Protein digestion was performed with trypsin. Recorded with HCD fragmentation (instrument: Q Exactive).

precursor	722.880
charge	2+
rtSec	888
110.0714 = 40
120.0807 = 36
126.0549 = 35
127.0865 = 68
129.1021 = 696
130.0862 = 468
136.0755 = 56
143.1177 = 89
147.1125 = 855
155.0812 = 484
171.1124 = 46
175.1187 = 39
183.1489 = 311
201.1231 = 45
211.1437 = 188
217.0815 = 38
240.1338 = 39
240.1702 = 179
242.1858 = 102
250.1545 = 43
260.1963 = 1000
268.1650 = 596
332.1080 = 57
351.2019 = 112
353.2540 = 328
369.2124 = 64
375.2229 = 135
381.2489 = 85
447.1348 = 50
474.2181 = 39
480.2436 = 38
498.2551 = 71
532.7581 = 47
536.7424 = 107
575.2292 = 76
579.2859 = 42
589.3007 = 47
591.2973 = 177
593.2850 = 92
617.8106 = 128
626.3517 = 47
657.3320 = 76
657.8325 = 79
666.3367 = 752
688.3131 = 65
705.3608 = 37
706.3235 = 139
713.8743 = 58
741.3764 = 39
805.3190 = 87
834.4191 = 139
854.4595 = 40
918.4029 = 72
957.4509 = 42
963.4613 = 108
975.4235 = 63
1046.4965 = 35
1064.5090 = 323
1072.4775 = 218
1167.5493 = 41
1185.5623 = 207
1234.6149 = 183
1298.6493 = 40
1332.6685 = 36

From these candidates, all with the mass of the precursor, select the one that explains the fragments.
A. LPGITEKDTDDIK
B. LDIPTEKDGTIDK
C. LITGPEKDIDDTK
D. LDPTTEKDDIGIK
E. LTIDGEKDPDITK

Best fit: A

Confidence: firm
Fragment assignments: 147.11 y_1, 260.20 y_2, 375.22 y_3, 591.30 y_5, 706.32 y_6, 834.42 y_7, 963.46 y_8, 1064.51 y_9, 532.76 y_9++, 589.30 y_10++, 1234.61 y_11, 617.81 y_11++, 666.34 y_12++, 211.14 b_2, 268.17 b_3, 381.25 b_4, 854.46 b_8, 1185.56 b_11, 593.29 b_11++, 1298.65 b_12, 129.10 y_1-H2O, 130.09 y_1-NH3, 242.19 y_2-H2O, 688.31 y_6-H2O, 1046.50 y_9-H2O, 657.33 y_12-H2O++, 250.15 b_3-H2O, 1167.55 b_11-H2O, 183.15 a_2, 240.17 a_3, 353.25 a_4, 713.87 precursor-H2O++, 127.09 internal PG-CO, 143.12 internal GI-CO, 155.08 internal PG, 171.11 internal GI, 217.08 internal DT, 332.11 internal DTD, 369.21 internal PGIT, 447.13 internal DTDD, 474.22 internal TEKD, 498.26 internal PGITE, 626.35 internal PGITEK, 657.83 y_12-H2O++ 13C